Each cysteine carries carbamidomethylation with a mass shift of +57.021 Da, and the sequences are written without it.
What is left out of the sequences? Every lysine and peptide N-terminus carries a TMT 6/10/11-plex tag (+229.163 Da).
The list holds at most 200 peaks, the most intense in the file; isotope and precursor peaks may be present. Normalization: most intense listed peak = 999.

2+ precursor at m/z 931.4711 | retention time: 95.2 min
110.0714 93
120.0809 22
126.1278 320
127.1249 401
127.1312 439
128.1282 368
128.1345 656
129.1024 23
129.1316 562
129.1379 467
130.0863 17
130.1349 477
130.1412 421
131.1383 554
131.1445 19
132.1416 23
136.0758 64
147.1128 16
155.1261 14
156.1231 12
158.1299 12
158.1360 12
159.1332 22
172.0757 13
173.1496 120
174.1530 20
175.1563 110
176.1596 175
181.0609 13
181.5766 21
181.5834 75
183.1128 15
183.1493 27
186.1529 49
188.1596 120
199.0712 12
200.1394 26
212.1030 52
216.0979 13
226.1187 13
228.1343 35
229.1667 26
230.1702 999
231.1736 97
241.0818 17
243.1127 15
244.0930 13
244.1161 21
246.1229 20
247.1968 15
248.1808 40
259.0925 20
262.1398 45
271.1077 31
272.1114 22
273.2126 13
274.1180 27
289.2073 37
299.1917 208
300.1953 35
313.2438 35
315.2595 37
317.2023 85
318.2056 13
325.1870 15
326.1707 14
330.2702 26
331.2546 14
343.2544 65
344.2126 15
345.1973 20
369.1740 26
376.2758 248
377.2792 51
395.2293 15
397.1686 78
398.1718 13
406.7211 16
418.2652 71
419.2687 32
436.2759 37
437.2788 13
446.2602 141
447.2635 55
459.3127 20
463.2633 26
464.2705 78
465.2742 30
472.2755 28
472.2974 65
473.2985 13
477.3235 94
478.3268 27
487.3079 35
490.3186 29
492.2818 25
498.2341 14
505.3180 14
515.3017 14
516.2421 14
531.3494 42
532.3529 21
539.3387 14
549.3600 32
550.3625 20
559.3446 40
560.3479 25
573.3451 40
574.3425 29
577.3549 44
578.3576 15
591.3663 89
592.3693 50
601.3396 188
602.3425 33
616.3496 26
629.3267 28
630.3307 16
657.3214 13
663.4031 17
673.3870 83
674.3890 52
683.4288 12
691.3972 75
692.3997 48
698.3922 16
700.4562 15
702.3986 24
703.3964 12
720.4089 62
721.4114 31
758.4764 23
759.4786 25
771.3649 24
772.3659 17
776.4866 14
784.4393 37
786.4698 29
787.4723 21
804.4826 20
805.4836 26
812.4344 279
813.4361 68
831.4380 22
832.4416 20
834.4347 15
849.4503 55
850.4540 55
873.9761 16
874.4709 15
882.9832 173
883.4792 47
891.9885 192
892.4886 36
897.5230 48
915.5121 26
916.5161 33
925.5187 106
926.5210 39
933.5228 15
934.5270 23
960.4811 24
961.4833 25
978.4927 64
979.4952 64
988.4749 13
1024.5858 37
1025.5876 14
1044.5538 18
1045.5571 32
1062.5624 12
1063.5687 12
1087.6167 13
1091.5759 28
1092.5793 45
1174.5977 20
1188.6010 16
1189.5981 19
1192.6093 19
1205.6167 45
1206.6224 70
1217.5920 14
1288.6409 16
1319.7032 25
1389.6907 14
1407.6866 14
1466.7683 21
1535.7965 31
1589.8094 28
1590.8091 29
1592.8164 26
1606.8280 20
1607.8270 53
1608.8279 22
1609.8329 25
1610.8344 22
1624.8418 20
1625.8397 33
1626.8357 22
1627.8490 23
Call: S[+79.9663]FINIEEENTK, probability 0.99
Mods: phosphorylation on S1; Formula: C73[13C]8H131N16[15N]2O29P; Theoretical neutral mass: 1860.9276 Da; Precursor mass error: +0.0 ppm; Measured neutral mass: 1860.928 Da
Marked peaks: [(120.08, "immonium F"), (126.13, "tag reporter"), (127.12, "tag reporter"), (127.13, "tag reporter"), (128.13, "tag reporter"), (128.13, "tag reporter"), (129.13, "tag reporter"), (129.14, "tag reporter"), (130.13, "tag reporter"), (130.14, "tag reporter"), (131.14, "tag reporter"), (131.14, "tag reporter"), (132.14, "tag reporter iso1"), (230.17, "intact tag"), (231.17, "intact tag iso1"), (369.17, "a1"), (376.28, "y1"), (377.28, "y1 iso1"), (397.17, "b1"), (398.17, "b1 iso1"), (446.26, "b2-H3PO4"), (447.26, "b2-H3PO4 iso1"), (459.31, "y2-H2O"), (477.32, "y2"), (478.33, "y2 iso1"), (516.24, "a2"), (559.34, "b3-H3PO4"), (560.35, "b3-H3PO4 iso1"), (591.37, "y3"), (592.37, "y3 iso1"), (629.33, "a3"), (630.33, "a3 iso1"), (657.32, "b3"), (673.39, "b4-H3PO4"), (674.39, "b4-H3PO4 iso1"), (702.40, "y4-H2O"), (703.40, "y4-H2O iso1"), (720.41, "y4"), (721.41, "y4 iso1"), (771.36, "b4"), (772.37, "b4 iso1"), (786.47, "b5-H3PO4"), (787.47, "b5-H3PO4 iso1"), (831.44, "y5-H2O"), (832.44, "y5-H2O iso1"), (849.45, "y5"), (850.45, "y5 iso1"), (915.51, "b6-H3PO4"), (960.48, "y6-H2O"), (961.48, "y6-H2O iso1"), (978.49, "y6"), (979.50, "y6 iso1"), (1044.55, "b7-H3PO4"), (1091.58, "y7"), (1188.60, "y8-NH3"), (1189.60, "y8-NH3 iso1"), (1205.62, "y8")]

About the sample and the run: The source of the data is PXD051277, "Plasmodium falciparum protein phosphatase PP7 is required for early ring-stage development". Material from Plasmodium falciparum 3D7 was analysed. The sample: strain: 3D7 DiCre PP7-HA:loxP; material: schizonts (saponin-lysed parasite pellet); medium: RPMI 1640 with Albumax II in human erythrocytes; extract: SMOAC phosphopeptide enrichment, basic reversed-phase fractionation; tmt channels: vehicle (DMSO) vs rapamycin-induced PP7 disruption, 5 each; fraction: fraction 4. Protein digestion was performed with trypsin. Instrument: Orbitrap Eclipse (fragmentation by HCD).